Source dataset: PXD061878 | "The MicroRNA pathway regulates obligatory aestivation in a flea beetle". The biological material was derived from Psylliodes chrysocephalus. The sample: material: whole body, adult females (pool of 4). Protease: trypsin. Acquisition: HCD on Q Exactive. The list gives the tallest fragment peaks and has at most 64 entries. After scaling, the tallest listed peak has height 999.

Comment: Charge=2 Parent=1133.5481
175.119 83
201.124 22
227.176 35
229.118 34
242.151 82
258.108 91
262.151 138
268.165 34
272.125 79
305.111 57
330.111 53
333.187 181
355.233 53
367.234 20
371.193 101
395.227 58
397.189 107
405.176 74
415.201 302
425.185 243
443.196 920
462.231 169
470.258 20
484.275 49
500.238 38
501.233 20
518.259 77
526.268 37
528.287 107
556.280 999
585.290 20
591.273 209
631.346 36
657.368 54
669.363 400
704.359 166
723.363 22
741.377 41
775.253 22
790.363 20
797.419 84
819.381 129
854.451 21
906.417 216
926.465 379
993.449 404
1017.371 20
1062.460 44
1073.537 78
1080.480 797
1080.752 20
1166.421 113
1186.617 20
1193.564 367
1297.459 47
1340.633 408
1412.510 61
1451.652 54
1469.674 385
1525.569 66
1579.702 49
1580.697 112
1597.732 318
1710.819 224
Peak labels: [(175.119, "y1"), (201.124, "int(SL)"), (227.176, "int(LL)"), (229.118, "int(DI)"), (242.151, "int(LQ)"), (258.108, "int(QE)"), (262.151, "y2"), (330.111, "b3"), (333.187, "y3"), (355.233, "int(LLQ)"), (371.193, "int(LQE)"), (405.176, "int(QEF)"), (415.201, "a4"), (425.185, "b4-18"), (443.196, "b4"), (462.231, "y4"), (484.275, "int(LLQE)"), (518.259, "int(LQEF)"), (528.287, "a5"), (556.280, "b5"), (591.273, "y5"), (669.363, "b6"), (704.359, "y6"), (790.363, "y14-18(2+)"), (797.419, "b7"), (819.381, "y7"), (906.417, "y8"), (926.465, "b8"), (993.449, "y9"), (1062.460, "y10-18"), (1073.537, "b9"), (1080.480, "y10"), (1186.617, "b10"), (1193.564, "y11"), (1340.633, "y12"), (1451.652, "y13-18"), (1469.674, "y13"), (1580.697, "y14-17"), (1597.732, "y14"), (1710.819, "y15")]
Rank 1: (-17.03)-QMSLLLQEFLSSSDIEEASR, probability 0.99
Modifications: cyclisation to pyroglutamate on the N-terminus | Theoretical neutral mass: 2265.0835 Da | Matched intensity: 89% | Bonds covered: 17 of 19 | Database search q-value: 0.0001 | From protein: Programmed cell death protein 4 (PSYICH_LOCUS12890, A0A9P0D8A5) | Location: 300-319 | Species: Psylliodes chrysocephalus